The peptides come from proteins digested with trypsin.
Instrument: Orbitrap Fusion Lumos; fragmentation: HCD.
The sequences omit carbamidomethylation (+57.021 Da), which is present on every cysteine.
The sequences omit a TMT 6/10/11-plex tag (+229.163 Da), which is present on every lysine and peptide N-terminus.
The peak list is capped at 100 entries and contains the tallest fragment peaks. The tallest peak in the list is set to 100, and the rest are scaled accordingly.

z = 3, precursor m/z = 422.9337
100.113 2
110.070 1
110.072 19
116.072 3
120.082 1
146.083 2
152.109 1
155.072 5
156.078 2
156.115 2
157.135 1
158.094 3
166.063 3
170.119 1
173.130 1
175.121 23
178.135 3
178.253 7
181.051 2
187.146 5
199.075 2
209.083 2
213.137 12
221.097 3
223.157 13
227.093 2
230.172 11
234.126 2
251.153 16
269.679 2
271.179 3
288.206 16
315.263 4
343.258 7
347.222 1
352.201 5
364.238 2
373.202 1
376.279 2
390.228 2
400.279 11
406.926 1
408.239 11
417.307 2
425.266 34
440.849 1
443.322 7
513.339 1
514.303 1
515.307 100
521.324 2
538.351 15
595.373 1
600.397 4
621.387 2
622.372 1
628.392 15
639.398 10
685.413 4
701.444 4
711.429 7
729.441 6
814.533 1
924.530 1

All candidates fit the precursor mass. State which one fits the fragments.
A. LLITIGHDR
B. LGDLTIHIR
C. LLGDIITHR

LGDLTIHIR, candidate B.

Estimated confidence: 99%
Interpreted peaks: 110.072: Imm-H | 158.094: y1-NH3 | 175.121: y1 | 213.137: y3²⁺ | 223.157: IH-CO internal | 230.172: intact tag | 251.153: IH internal | 269.679: y4²⁺ | 271.179: y2-NH3 | 288.206: y2 | 315.263: a1 | 343.258: b1 | 352.201: TIH internal | 364.238: IHI internal | 400.279: b2 | 408.239: y3-NH3 | 425.266: y3 | 515.307: b3 | 521.324: y4-NH3 | 538.351: y4 | 600.397: a4 | 621.387: y5-H2O | 622.372: y5-NH3 | 628.392: b4 | 639.398: y5 | 701.444: a5 | 711.429: b5-H2O | 729.441: b5 | 924.530: y8